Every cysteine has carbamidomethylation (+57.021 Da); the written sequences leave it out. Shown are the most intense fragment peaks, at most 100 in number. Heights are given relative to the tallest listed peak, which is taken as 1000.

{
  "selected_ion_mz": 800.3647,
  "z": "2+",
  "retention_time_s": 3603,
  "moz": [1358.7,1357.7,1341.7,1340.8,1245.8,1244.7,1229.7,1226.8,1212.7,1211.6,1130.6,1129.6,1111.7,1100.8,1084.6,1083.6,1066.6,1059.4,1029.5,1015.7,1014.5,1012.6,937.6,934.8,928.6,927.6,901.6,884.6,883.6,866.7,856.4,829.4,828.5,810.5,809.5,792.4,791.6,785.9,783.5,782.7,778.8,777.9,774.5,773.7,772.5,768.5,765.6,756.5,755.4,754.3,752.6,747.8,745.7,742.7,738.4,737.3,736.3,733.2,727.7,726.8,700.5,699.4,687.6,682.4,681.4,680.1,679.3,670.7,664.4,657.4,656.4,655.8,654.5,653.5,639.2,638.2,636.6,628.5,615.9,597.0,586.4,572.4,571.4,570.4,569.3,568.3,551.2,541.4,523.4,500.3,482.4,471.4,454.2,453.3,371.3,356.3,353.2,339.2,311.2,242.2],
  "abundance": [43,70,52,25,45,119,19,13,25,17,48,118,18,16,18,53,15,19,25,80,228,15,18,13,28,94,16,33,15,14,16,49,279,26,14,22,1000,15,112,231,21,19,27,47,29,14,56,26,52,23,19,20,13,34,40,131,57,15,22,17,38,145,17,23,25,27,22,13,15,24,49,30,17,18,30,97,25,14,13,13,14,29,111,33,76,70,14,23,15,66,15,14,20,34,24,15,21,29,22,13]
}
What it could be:
- QNIDDSVEQAEESK[+8.0142] [firm, 99%]
Theoretical neutral mass: 1598.7151 Da
Precursor error: -0.2 ppm
Intensity explained: 64%
Backbone bonds with an ion: 10 of 13
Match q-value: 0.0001
Protein: Protein GrpE (grpE, A6QHC4)
Location: 23-36
Taxon: Staphylococcus aureus
Ion assignments:
ion	m/z
b3-NH3	339.2
y3-H2O	353.2
y3	371.3
b4-H2O	453.3
y4	500.3
b5-H2O	568.3
b5-NH3	569.3
b5-NH3 13C	570.4
y5	571.4
y5 13C	572.4
b6-NH3	656.4
b6-NH3 13C	657.4
y6-H2O	681.4
y6	699.4
y6 13C	700.5
b7-NH3	755.4
b7-NH3 13C	756.5
b7	772.5
prec-H2O 2+	791.6
y7-H2O	810.5
y7	828.5
y7 13C	829.4
y8	927.6
y8 13C	928.6
y9	1014.5
y9 13C	1015.7
b9	1029.5
b10-NH3	1083.6
b10-NH3 13C	1084.6
y10	1129.6
y10 13C	1130.6
b11-NH3	1212.7
y11	1244.7
y11 13C	1245.8
b12-NH3	1341.7
y12	1357.7

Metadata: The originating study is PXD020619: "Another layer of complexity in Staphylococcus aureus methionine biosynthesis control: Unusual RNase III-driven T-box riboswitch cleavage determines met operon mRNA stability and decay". The sample comes from Staphylococcus aureus subsp. aureus str. Newman. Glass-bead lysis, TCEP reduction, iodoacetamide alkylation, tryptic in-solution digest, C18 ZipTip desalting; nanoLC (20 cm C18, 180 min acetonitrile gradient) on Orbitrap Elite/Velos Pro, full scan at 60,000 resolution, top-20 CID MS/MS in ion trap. The enzyme used for digestion was trypsin. Ions fragmented via CID. Fragment masses are of low resolution, good to about 0.5 m/z.